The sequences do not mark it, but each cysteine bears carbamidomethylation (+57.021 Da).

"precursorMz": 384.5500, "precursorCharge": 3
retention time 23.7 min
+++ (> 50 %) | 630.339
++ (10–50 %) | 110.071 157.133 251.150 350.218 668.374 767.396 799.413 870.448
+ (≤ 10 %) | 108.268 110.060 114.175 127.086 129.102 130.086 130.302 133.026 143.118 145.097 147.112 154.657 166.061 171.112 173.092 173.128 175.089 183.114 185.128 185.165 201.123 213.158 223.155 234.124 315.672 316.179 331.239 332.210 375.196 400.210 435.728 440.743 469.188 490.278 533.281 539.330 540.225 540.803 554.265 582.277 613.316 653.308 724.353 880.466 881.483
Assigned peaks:
| m/z | ion |
|---|---|
| 110.071 | H immonium |
| 145.097 | a2 |
| 173.092 | b2 |
| 173.128 | TV-CO internal |
| 183.114 | TV-H2O internal |
| 185.165 | VL-CO internal |
| 201.123 | TV internal |
| 213.158 | VL internal |
| 223.155 | LH-CO internal |
| 251.150 | LH internal |
| 315.672 | y5^2 |
| 350.218 | VLH internal |
| 440.743 | y7^2 |
| 490.278 | y8^2 |
| 533.281 | y4 |
| 540.803 | y9^2 |
| 613.316 | y5-NH3 |
| 630.339 | y5 |
| 767.396 | y6 |
Best candidate: ATVLHPMNLR (confident)
Mods: none | Chemical formula: C50H86N16O13S | Monoisotopic mass: 1150.6281 Da | Mass error: +0.1 ppm | Bond coverage: 6 of 9 | Protein: Helicase IV (helD, A0A0D8FYP0) | Precursor neutral mass: 1150.628 Da | Residues whose order the peaks leave open: M7-R10
Further peaks fit a co-eluting peptide: AIVAMEAHLAK (3+), giving y1 147.112, b2 185.128, y5 539.330, y6 668.374, y7 799.413, y8 870.448

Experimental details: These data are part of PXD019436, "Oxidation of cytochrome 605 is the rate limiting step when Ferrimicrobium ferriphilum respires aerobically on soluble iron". Source organism: Ferrimicrobium acidiphilum DSM 19497. The study asks which respiratory proteins let the acidophilic actinobacterium Ferrimicrobium acidiphilum oxidise extracellular ferrous iron, combining in situ absorbance kinetics on intact cells with genomic and proteomic analysis. For the proteome, a single cell pellet was digested and fractionated offline into 12 fractions, each analysed by LC-MS/MS. Sample conditions: strain: DSM 19497; material: cells. The sample was digested using trypsin. Fragment spectra were generated by HCD and measured on Orbitrap Fusion.